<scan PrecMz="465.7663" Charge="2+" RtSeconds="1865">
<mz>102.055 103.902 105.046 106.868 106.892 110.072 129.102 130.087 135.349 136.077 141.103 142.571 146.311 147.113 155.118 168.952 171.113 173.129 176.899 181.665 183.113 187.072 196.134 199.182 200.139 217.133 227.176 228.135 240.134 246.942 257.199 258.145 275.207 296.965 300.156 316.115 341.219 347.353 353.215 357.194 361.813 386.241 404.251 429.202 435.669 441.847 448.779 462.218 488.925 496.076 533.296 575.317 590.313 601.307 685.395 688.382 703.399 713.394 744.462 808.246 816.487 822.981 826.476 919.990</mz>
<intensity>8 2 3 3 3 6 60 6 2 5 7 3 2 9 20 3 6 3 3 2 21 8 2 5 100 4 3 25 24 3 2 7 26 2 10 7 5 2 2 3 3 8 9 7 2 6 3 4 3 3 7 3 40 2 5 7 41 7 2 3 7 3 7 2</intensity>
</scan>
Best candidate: NLLGEEKK
Assignment confidence: 0.99
Elemental formula: C40H71N11O14; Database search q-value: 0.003; Protein match: Receptor expression-enhancing protein 5 (REEP5, Q00765); Location: 180-187; Order not shown by the fragments: none
Explained peaks:
imm(E) 102.055
y(1)-H2O 129.102
y(1)-NH3 130.087
y(1) 147.113
int. LG 171.113
int. GE 187.072
int. LL-CO 199.182
a(2) 200.139
int. LL 227.176
b(2) 228.135
y(2)-H2O 257.199
y(4)-H2O 2+ 258.145
y(2) 275.207
int. LGE 300.156
int. GEE 316.115
b(3) 341.219
y(3)-H2O 386.241
y(3) 404.251
y(4) 533.296
y(5) 590.313
y(6)-H2O 685.395
y(6) 703.399
y(7) 816.487

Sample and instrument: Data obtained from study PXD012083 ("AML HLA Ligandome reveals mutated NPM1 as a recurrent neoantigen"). The sample derives from Homo sapiens. Sample conditions: material: peripheral blood mononuclear cells; clinical group: acute myeloid leukemia; extract: HLA-bound peptides (immunoprecipitation). The workflow contained no protease digestion step. Fragmentation was done with HCD.